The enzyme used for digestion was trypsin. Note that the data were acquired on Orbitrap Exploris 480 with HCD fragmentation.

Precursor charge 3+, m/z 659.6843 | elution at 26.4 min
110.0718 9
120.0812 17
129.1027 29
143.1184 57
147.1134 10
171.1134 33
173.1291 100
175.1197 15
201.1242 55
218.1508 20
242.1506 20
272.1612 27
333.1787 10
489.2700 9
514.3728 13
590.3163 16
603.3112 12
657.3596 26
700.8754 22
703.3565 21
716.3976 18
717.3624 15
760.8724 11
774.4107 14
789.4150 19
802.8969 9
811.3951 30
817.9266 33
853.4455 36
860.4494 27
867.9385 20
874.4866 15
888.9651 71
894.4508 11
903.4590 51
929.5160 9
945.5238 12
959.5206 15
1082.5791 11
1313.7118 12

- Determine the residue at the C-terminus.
  Lysine (K).

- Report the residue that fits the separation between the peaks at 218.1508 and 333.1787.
  Observed difference: 115.0279. Matching residue: aspartate (D). Residue mass: 115.0269.

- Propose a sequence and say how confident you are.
  SLAASFSPEKVAAQTGVDAK (confidence 99%)

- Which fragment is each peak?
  {"120.0812": "immonium F", "129.1027": "y1-H2O", "143.1184": "internal-VA-CO", "147.1134": "y1", "171.1134": "internal-VA", "173.1291": "a2", "201.1242": "b2", "218.1508": "y2", "242.1506": "internal-VAA", "272.1612": "b3", "333.1787": "y3", "489.2700": "y5", "590.3163": "y6", "657.3596": "y13++", "700.8754": "y14++", "774.4107": "y15++", "789.4150": "y8", "817.9266": "y16++", "853.4455": "y17++", "860.4494": "y9", "888.9651": "y18++", "959.5206": "y10", "1313.7118": "y13"}

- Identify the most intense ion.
  That peak, m/z 173.1291, is a2: the first 2 residues (SL), charge 1+, minus CO.

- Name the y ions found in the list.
  y1, y2, y3, y5, y6, y8, y9, y10, y13, y14, y15, y16, y17 and y18.

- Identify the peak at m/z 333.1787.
  Assignment for m/z 333.1787: y3, i.e. the last 3 residues (DAK), charge 1+.